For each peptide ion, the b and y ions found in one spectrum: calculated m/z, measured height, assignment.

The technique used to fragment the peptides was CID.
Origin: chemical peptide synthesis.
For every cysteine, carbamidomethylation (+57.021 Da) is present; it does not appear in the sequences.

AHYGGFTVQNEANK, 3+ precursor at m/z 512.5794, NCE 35
147.113 1 y1
209.103 2 b2
215.098 1 b4++
231.121 1 y4++
261.156 7 y2
288.143 4 y5++
317.143 1 b6++
332.193 11 y3
352.172 24 y6++
367.666 11 b7++
372.167 1 b3
401.706 19 y7++
417.201 39 b8++
429.188 1 b4
452.230 6 y8++
461.235 10 y4
481.230 26 b9++
486.210 2 b5
525.764 1 y9++
538.251 9 b10++
554.275 1 y10++
575.278 47 y5
582.786 1 y11++
602.773 9 b11++
633.278 8 b6
638.291 14 b12++
664.318 2 y12++
695.313 31 b13++
703.337 100 y6
732.847 1 y13++
734.326 29 b7
802.405 7 y7
833.394 13 b8
903.453 1 y8
961.453 2 b9
1075.496 1 b10
1164.564 1 y11

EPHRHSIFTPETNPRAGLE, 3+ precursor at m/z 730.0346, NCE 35
227.103 1 b2
261.145 1 y2
318.166 1 y3
321.682 1 y6++
329.164 2 b5++
364.162 7 b3
372.680 1 b6++
378.704 1 y7++
389.203 1 y4
429.222 3 b7++
429.227 3 y8++
493.749 46 y9++
502.757 8 b8++
520.263 1 b4
542.275 54 y10++
545.304 35 y5
553.281 14 b9++
592.799 13 y11++
601.807 2 b10++
642.357 32 y6
657.322 24 b5
666.328 7 b11++
666.333 7 y12++
716.852 2 b12++
722.875 1 y13++
744.354 1 b6
756.400 17 y7
773.873 7 b13++
822.400 1 b14++
834.921 4 y15++
857.438 23 b7
857.448 23 y8
900.450 2 b15++
912.971 9 y16++
935.969 1 b16++
964.480 1 b17++
981.501 7 y17++
986.490 14 y9
1004.506 4 b8
1021.022 2 b18++
1030.027 3 y18++
1083.543 100 y10
1105.554 4 b9
1184.591 19 y11
1331.649 13 b11
1331.659 13 y12
1444.743 2 y13
1531.775 1 y14

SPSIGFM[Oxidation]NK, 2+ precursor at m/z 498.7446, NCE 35
147.113 1 y1
185.092 13 b2
261.156 2 y2
272.124 6 b3
278.133 1 y4++
363.186 1 y6++
385.208 10 b4
406.702 16 y7++
408.191 5 y3
442.230 5 b5
455.229 16 y8++
555.260 14 y4
589.298 2 b6
612.281 100 y5
725.365 15 y6
736.333 2 b7
812.397 27 y7
850.376 1 b8
909.450 1 y8

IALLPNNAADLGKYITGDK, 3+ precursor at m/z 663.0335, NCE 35
185.128 1 b2
262.140 1 y2
298.213 37 b3
319.161 1 y3
411.297 28 b4
420.209 1 y4
441.240 1 y8++
497.782 2 y9++
508.349 1 b5
533.293 1 y5
555.295 1 y10++
590.814 1 y11++
622.392 1 b6
626.333 2 y12++
646.372 1 b13++
683.354 2 y13++
696.356 1 y6
727.904 1 b14++
736.435 1 b7
740.376 4 y14++
784.446 1 b15++
807.472 1 b8
824.451 1 y7
845.444 100 y16++
863.480 3 b17++
878.509 1 b9
881.473 1 y8
937.505 34 y18++
993.536 1 b10
994.557 2 y9
1106.620 1 b11
1109.584 1 y10
1180.621 1 y11
1365.701 1 y13
1576.797 1 y15

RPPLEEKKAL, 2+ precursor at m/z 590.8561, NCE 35
203.139 1 y2
254.161 7 b2
297.174 1 b5++
331.234 13 y3
351.214 1 b3
359.211 1 y6++
361.695 1 b6++
415.753 1 y7++
425.743 1 b7++
459.329 8 y4
464.279 3 y8++
464.298 3 b4
489.790 75 b8++
512.805 5 y9++
525.309 100 b9++
593.341 1 b5
717.414 1 y6
722.383 22 b6
830.498 1 y7
850.478 50 b7
927.551 5 y8
978.573 2 b8
1024.604 4 y9
1049.610 1 b9

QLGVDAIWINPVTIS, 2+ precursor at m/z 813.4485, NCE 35
242.150 1 b2
299.171 1 b3
320.182 3 y3
398.240 3 b4
419.250 2 y4
513.267 3 b5
516.303 24 y5
584.304 6 b6
630.346 81 y6
697.388 92 b7
743.430 27 y7
883.467 13 b8
929.509 100 y8
996.551 94 b9
1042.593 5 y9
1110.594 45 b10
1113.630 1 y10
1207.647 1 b11
1228.657 1 y11
1306.715 16 b12
1327.726 1 y12
1384.747 2 y13
1407.763 15 b13
1520.847 1 b14

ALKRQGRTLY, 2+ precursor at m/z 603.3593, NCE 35
182.081 3 y1
185.128 1 b2
295.165 7 y2
299.195 1 b5++
305.171 1 y5++
313.223 1 b3
369.201 1 y6++
396.213 1 y3
447.251 20 y7++
456.280 44 b8++
469.325 2 b4
511.299 1 y8++
512.822 100 b9++
552.314 1 y4
597.383 1 b5
737.394 1 y6
810.506 1 b7
893.495 3 y7
911.553 17 b8
1021.590 1 y8
1024.637 11 b9

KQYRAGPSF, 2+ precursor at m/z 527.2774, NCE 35
166.086 3 y1
253.118 2 y2
257.161 5 b2
324.185 1 b5++
350.171 9 y3
399.201 1 y7++
401.222 7 b7++
407.193 5 y4
420.224 2 b3
444.738 33 b8++
463.230 8 y8++
478.230 5 y5
576.325 7 b4
634.331 10 y6
647.362 6 b5
704.384 9 b6
797.394 71 y7
801.437 1 b7
888.469 1 b8
925.453 100 y8

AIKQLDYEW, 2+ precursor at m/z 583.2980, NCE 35
185.128 4 b2
205.097 30 y1
221.145 1 b4++
313.223 3 b3
334.140 14 y2
335.200 2 b6++
416.732 1 b7++
441.282 6 b4
481.253 13 b8++
491.237 2 y7++
497.203 21 y3
547.779 2 y8++
554.366 49 b5
612.230 25 y4
669.393 36 b6
725.314 5 y5
832.456 37 b7
853.373 21 y6
961.499 100 b8
981.468 42 y7
1094.552 1 y8

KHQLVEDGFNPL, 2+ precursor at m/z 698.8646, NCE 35
229.155 42 y2
266.161 3 b2
343.198 12 y3
394.220 3 b3
454.235 1 b8++
490.266 3 y4
507.304 6 b4
547.287 7 y5
584.791 28 b10++
606.372 30 b5
633.317 89 b11++
662.314 10 y6
735.415 10 b6
791.357 22 y7
850.442 21 b7
890.425 8 y8
907.463 2 b8
1003.509 5 y9
1054.532 26 b9
1131.568 9 y10
1168.575 100 b10
1265.627 1 b11
1268.627 2 y11

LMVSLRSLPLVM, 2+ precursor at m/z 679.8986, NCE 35
245.132 1 b2
249.127 5 y2
344.200 1 b3
362.211 1 y3
394.228 1 b7++
431.232 1 b4
450.770 1 b8++
459.264 58 y4
499.297 5 b9++
508.302 1 y9++
544.316 1 b5
555.839 28 b10++
557.836 2 y10++
572.348 2 y5
605.373 79 b11++
623.357 1 y11++
659.380 1 y6
700.417 5 b6
787.449 3 b7
815.481 3 y7
900.534 100 b8
928.565 1 y8
997.586 2 b9
1015.597 4 y9
1110.670 17 b10
1114.665 4 y10
1209.739 4 b11
1245.706 1 y11

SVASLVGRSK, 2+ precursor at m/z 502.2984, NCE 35
147.113 1 y1
187.108 20 b2
234.145 4 y2
258.145 9 b3
273.672 2 y5++
330.214 6 y6++
345.177 7 b4
373.730 20 y7++
385.730 1 b8++
390.246 5 y3
409.248 100 y8++
429.246 6 b9++
447.267 69 y4
458.261 11 b5
458.782 11 y9++
546.336 82 y5
557.329 3 b6
614.351 1 b7
659.420 26 y6
746.452 35 y7
770.452 8 b8
817.489 45 y8
857.484 5 b9
916.557 1 y9